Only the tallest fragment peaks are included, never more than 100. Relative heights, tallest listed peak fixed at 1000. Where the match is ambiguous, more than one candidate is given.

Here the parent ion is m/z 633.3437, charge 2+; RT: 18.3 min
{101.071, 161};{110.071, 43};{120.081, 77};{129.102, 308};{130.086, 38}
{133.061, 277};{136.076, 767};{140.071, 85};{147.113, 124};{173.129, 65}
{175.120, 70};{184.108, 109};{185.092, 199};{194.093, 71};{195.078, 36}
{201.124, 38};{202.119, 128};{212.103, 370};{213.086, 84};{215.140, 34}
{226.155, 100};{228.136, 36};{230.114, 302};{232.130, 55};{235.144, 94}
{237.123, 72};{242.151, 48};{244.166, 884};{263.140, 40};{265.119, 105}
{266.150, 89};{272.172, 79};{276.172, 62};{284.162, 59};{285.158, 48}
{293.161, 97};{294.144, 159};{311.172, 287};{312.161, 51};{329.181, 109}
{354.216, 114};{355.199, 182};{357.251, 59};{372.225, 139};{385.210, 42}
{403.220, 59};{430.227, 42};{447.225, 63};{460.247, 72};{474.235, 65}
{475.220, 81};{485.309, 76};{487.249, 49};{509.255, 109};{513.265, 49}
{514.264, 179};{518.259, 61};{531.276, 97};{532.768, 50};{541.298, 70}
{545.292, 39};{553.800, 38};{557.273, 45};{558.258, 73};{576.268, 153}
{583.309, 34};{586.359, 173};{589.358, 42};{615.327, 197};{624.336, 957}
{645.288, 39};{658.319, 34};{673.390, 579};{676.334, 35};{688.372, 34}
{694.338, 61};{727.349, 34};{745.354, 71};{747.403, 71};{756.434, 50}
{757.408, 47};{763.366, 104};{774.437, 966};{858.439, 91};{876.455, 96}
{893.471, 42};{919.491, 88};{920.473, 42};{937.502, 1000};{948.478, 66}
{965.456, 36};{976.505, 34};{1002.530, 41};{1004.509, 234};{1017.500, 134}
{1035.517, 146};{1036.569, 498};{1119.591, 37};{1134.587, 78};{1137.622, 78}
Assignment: QTVYTSTLQPK (confident, 99%)
Mods: none
Calculated monoisotopic mass: 1264.6663 Da
Mass error: +5.2 ppm
Matched intensity: 71%
Backbone bonds with an ion: 10 of 10
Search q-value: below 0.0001
Protein: alanine dehydrogenase (Celly_2973, F0RCQ8)
Location: 241-251
Organism: Cellulophaga lytica
Residues whose order the peaks leave open: none
Peak assignments: 147.113 -> y_1; 244.166 -> y_2; 372.225 -> y_3; 485.309 -> y_4; 586.359 -> y_5; 673.390 -> y_6; 774.437 -> y_7; 937.502 -> y_8; 1036.569 -> y_9; 1137.622 -> y_10; 230.114 -> b_2; 329.181 -> b_3; 129.102 -> y_1-H2O; 130.086 -> y_1-NH3; 226.155 -> y_2-H2O; 354.216 -> y_3-H2O; 355.199 -> y_3-NH3; 756.434 -> y_7-H2O; 757.408 -> y_7-NH3; 919.491 -> y_8-H2O; 920.473 -> y_8-NH3; 460.247 -> y_8-H2O++; 212.103 -> b_2-H2O; 213.086 -> b_2-NH3; 311.172 -> b_3-H2O; 474.235 -> b_4-H2O; 475.220 -> b_4-NH3; 576.268 -> b_5-NH3; 763.366 -> b_7-H2O; 876.455 -> b_8-H2O; 1004.509 -> b_9-H2O; 101.071 -> a_1; 202.119 -> a_2; 624.336 -> parent-H2O++; 173.129 -> internal TV-CO; 201.124 -> internal TV; 215.140 -> internal TL; 235.144 -> internal VY-CO; 237.123 -> internal YT-CO; 242.151 -> internal LQ; 263.140 -> internal VY; 265.119 -> internal YT; 403.220 -> internal TSTL; 136.076 -> immonium Y
Probable second peptide in the scan: FKAGTELSNSVN/2 at m/z 633.82, with 133.061 -> y_1; 232.130 -> y_2; 276.172 -> b_2; 747.403 -> b_7; 948.478 -> b_9; 1035.517 -> b_10; 1134.587 -> b_11

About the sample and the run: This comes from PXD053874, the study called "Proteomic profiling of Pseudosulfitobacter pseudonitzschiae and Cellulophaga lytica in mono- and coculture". Organisms in this study: Cellulophaga lytica and Pseudosulfitobacter pseudonitzschiae. Experimental condition: material: cells from agar colonies; medium: RMAR agar (1.2% agar). The enzyme used for digestion was trypsin. Mass spectrometer: Orbitrap Exploris 480. Fragmentation method: HCD.